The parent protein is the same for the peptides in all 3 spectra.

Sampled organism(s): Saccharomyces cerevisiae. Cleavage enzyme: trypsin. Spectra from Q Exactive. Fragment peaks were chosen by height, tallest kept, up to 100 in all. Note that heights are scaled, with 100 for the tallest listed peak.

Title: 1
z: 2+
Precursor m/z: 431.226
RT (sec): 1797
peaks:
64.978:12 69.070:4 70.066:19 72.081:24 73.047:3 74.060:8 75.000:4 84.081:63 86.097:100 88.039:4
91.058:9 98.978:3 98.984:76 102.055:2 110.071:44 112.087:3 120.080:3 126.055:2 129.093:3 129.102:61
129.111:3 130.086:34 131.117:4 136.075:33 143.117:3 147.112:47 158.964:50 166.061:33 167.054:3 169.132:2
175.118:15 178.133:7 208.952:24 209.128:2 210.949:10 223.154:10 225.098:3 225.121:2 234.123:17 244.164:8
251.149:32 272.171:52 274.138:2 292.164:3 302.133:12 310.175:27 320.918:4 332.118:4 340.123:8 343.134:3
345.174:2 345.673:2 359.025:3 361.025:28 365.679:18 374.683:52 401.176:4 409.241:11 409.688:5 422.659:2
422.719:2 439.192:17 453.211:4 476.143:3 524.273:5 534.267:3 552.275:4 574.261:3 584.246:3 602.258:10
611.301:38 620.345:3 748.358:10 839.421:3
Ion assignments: y_1 147.112, y_2 310.175, y_3 409.241, y_4 524.273, y_5 611.301, y_6 748.358, y_6++ 374.683, b_2 251.149, b_4 453.211, b_5 552.275, y_1-H2O 129.102, y_1-NH3 130.086, y_2-H2O 292.164, y_6-H2O++ 365.679, b_5-H2O 534.267, a_2 223.154, internal HS 225.098, internal SDV 302.133, internal HSD 340.123, internal HSDV 439.192, imm V 72.081, imm K-NH3 84.081, imm L/I 86.097, imm D 88.039, imm H 110.071, imm Y 136.075
Best match: IHSDVYK
ID confidence: 99%

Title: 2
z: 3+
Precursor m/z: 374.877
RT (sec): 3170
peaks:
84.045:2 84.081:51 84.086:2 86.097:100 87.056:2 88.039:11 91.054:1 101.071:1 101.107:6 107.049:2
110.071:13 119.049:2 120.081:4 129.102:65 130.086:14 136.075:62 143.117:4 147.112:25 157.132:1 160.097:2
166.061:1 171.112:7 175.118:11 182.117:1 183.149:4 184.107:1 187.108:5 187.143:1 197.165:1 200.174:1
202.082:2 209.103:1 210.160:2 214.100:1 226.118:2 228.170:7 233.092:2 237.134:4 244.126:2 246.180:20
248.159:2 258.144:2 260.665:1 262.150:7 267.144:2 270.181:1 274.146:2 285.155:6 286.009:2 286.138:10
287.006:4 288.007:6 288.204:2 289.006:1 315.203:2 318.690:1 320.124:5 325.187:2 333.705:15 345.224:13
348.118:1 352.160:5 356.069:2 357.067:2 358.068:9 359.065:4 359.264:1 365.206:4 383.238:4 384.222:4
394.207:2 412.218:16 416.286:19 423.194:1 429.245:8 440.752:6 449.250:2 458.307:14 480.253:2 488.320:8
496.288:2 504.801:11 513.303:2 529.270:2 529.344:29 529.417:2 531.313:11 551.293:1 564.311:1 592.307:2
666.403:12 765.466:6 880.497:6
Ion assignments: y_1 147.112, y_2 246.180, y_3 359.264, y_4 416.286, y_5 531.313, b_2 228.170, b_3 315.203, b_4 429.245, b_5 592.307, y_1-H2O 129.102, y_1-NH3 130.086, y_5-H2O 513.303, b_2-H2O 210.160, b_4-NH3 412.218, a_1 101.107, a_2 200.174, a_5 564.311, internal GL-CO 143.117, internal GL 171.112, internal VS 187.108, internal SN 202.082, internal GLV 270.181, internal DGL 286.138, imm K-NH3 84.081, imm L/I 86.097, imm N 87.056, imm D 88.039, imm Y 136.075
Best match: KVSNYDGLVK
ID confidence: 99%
Probably mixed in: IKDVHAIGIR [z=3] - y_1 175.118, y_2 288.204, y_3 345.224, y_4 458.307, y_5 529.344, y_6 666.403, y_7 765.466, y_8 880.497

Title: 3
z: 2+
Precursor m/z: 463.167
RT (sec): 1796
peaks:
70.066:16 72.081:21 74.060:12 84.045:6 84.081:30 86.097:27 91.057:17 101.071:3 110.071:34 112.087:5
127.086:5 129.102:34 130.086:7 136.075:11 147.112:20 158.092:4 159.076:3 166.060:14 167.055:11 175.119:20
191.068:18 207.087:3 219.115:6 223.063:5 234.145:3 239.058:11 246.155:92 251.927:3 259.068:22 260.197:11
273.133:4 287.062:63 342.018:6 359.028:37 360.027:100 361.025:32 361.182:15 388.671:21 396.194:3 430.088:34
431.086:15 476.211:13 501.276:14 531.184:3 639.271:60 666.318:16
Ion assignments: y_1 175.119, y_2 246.155, y_3 361.182, y_4 476.211, y_5 639.271, y_6++ 388.671, b_2 287.062, y_1-NH3 158.092, a_2 259.068, internal HYDD 531.184, imm H 110.071, imm R-NH3 112.087, imm Y 136.075
Best match: C(+45.99)HYDDAR
ID confidence: 99%

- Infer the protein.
  Methionine--tRNA ligase, cytoplasmic (MES1, P00958).

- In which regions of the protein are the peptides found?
  IHSDVYK (271-277), CHYDDAR (340-346), KVSNYDGLVK (608-617).

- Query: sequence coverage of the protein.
  Covered residues: 24/751 (3%).